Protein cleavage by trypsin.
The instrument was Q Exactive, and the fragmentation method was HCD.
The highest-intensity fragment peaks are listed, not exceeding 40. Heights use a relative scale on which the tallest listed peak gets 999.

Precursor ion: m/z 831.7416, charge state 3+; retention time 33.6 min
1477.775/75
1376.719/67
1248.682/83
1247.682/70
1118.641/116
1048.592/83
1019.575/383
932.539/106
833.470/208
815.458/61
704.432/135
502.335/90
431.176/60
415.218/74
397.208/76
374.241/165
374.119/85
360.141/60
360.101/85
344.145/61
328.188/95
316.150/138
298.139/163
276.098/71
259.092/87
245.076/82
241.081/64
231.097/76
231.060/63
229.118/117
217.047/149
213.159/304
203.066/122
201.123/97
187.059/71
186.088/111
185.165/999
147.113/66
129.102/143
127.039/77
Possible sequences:
#1 VIDSLDDEETEEVSVETTKAGVK, 0.99
Mods: none
Theoretical neutral mass: 2492.2017 Da
Mass error: +0.5 ppm
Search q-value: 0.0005
Order taken from the database: V1-I2, L5-E9, A20-V22
Explained peaks:
129.102,y_1-H2O
147.113,y_1
185.165,a_2
201.123,int. SL
203.066,int. DS
213.159,b_2
229.118,int. ID
231.060,int. DD
231.097,int. ET
241.081,int. EE-H2O
245.076,int. DE
259.092,int. EE
298.139,int. IDS-H2O
316.150,int. IDS
328.188,b_3
344.145,int. LDD
360.101,int. DDE
360.141,int. EET
374.119,int. DEE
374.241,y_4
397.208,b_4-H2O
415.218,b_4
431.176,int. DSLD
502.335,y_5
704.432,y_7
815.458,y_8-H2O
833.470,y_8
932.539,y_9
1019.575,y_10
1118.641,y_11
1247.682,y_12
1248.682,y_12 13C
1376.719,y_13
1477.775,y_14